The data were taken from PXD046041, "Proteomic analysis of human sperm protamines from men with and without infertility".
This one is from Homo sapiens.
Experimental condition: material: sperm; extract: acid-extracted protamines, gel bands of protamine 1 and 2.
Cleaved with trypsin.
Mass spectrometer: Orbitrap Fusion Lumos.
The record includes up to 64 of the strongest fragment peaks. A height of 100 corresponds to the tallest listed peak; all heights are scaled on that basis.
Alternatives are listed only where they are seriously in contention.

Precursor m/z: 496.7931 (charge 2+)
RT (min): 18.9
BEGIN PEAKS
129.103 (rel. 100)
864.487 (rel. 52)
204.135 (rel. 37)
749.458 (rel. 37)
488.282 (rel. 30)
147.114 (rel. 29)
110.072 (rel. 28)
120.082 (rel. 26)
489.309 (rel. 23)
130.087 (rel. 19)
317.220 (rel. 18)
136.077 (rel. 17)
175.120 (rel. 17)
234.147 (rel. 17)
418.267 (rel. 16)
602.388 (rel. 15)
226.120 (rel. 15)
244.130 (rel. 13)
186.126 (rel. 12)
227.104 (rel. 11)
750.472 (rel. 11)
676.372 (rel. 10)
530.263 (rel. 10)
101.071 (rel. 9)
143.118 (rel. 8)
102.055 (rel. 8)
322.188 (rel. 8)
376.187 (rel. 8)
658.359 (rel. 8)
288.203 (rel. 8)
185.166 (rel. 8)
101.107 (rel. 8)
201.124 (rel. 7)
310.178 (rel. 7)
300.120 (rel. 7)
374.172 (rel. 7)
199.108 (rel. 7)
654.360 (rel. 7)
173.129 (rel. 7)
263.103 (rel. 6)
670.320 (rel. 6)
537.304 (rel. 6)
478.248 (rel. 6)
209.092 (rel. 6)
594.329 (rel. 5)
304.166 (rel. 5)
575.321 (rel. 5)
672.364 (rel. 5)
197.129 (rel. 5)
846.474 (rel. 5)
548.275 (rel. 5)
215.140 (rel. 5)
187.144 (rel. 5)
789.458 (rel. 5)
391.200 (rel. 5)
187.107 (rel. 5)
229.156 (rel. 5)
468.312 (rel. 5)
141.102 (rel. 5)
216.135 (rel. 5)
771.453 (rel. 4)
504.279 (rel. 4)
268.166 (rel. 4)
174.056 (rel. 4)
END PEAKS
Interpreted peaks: y1 (147.11); y2 (204.14); y3 (317.22); y4 (418.27); y5 (489.31); y6 (602.39); y7 (749.46); y8 (864.49); b2 (244.13); b3 (391.20); b4 (504.28); b5 (575.32); b6 (676.37); b7 (789.46); b8 (846.47); y1-H2O (129.10); y1-NH3 (130.09); y2-H2O (186.13); y2-NH3 (187.11); y4-NH3++ (201.12); b2-H2O (226.12); b2-NH3 (227.10); b3-NH3 (374.17); b6-H2O (658.36); b7-H2O (771.45); a1 (101.11); a2 (216.14); precursor-NH3++ (488.28); internal TL-CO (187.14); internal TL-H2O (197.13); internal TL (215.14); internal DF (263.10); internal DFI (376.19); imm(F) (120.08)
Proposed peptide: KDFIATLGK (confident, 99%)
Calculated mass: 991.5702 Da
Intensity explained: 69%
Bond coverage: 8 of 8
Protein match: Prostatic acid phosphatase (ACP3, P15309)
Location: 185-193
Protein's organism: Homo sapiens
Cleavage: one end was not made by the enzyme
Stretches of unproven order: none